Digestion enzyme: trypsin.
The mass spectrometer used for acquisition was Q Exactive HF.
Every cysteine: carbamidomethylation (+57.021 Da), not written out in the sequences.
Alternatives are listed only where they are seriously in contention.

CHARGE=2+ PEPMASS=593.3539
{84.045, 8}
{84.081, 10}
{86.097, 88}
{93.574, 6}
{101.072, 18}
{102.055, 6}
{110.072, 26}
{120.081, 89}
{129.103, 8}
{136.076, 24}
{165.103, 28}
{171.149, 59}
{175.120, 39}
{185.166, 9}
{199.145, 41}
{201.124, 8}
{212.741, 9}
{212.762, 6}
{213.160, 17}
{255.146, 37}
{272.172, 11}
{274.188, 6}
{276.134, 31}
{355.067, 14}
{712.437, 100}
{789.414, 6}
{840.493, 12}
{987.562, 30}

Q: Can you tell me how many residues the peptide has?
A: 10 residues.

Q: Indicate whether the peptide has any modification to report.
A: No, none to report.

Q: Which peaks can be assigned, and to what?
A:
175.12	y1 +R
274.19	y2 +V
712.44	y6
840.49	y7 +Q
987.56	y8 +F
199.15	b2 +VV
171.15	a2
185.17	internal LV-28
213.16	internal LV
276.13	internal FQ
84.05	imm. E-18
86.10	imm. L/I
101.07	imm. Q
102.06	imm. E
120.08	imm. F

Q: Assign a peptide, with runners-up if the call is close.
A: VVFQPELVVR 99%